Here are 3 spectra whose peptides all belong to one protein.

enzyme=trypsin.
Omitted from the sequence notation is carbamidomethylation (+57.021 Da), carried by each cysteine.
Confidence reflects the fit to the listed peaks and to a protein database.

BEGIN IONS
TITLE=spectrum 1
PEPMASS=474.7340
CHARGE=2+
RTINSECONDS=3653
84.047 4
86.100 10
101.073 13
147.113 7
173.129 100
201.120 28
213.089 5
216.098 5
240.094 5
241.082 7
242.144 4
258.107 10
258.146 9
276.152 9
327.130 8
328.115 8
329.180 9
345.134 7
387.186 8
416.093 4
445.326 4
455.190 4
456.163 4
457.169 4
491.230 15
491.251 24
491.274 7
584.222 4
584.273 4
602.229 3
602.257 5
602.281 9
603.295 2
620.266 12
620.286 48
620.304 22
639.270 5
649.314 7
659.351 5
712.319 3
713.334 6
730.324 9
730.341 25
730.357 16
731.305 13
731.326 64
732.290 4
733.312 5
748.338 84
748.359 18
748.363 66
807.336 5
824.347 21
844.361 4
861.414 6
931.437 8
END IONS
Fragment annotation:
m/z 147.113: y1
m/z 276.152: y2
m/z 491.251: y4
m/z 620.286: y5
m/z 748.338: y6
m/z 861.414: y7
m/z 201.120: b2
m/z 329.180: b3
m/z 258.146: y2-H2O
m/z 387.186: y3-NH3
m/z 602.281: y5-H2O
m/z 730.341: y6-H2O
m/z 731.326: y6-NH3
m/z 173.129: a2
m/z 216.098: internal SQ
m/z 240.094: internal QE-H2O
m/z 258.107: internal QE
Assignment: SLQESQEK (very likely)

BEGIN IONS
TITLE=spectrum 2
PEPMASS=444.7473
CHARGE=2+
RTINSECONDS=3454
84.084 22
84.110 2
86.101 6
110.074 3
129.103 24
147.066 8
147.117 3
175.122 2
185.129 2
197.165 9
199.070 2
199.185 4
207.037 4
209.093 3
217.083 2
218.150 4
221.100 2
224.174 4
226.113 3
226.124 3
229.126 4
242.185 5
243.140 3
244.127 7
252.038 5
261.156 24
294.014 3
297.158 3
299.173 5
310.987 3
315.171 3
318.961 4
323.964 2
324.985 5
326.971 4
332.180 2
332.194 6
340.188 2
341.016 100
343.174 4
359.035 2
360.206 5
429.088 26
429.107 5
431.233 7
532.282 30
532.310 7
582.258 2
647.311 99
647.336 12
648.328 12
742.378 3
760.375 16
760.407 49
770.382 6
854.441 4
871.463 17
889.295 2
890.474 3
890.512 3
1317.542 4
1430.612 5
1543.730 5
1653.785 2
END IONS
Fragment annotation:
m/z 175.122: y1
m/z 360.206: y3
m/z 431.233: y4
m/z 532.282: y5
m/z 647.311: y6
m/z 760.407: y7
m/z 242.185: b2
m/z 229.126: y2-NH3
m/z 343.174: y3-NH3
m/z 742.378: y7-H2O
m/z 224.174: b2-H2O
m/z 340.188: b3-NH3
Assignment: KIDTANAR (near certain)

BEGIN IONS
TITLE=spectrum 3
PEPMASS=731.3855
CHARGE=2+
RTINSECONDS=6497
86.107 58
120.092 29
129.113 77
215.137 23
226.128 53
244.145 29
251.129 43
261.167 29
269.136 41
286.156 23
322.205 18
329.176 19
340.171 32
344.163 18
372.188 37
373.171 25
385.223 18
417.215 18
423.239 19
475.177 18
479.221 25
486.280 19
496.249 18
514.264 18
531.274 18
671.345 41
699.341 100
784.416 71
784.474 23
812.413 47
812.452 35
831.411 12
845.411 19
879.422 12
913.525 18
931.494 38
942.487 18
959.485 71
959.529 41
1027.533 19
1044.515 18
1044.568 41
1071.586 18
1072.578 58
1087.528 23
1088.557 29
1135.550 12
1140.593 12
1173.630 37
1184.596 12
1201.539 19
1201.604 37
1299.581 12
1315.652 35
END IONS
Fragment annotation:
m/z 286.156: b2
m/z 385.223: b3
m/z 514.264: b4
m/z 699.341: b6
m/z 812.413: b7
m/z 959.485: b8
m/z 1072.578: b9
m/z 1201.604: b10
m/z 1315.652: b11
m/z 372.188: y3-H2O
m/z 373.171: y3-NH3
m/z 931.494: y8-NH3
m/z 496.249: b4-H2O
m/z 1184.596: b10-NH3
m/z 671.345: a6
m/z 1173.630: a10
m/z 129.113: immonium R
Assignment: ERVEGQLFLENK (near certain)

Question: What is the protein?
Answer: Trigger factor (tig, P56420, Helicobacter pylori).

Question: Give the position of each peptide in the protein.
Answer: KIDTANAR (7-14), ERVEGQLFLENK (274-285), SLQESQEK (336-343).

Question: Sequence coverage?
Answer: In residues: 28 of 451, or 6%.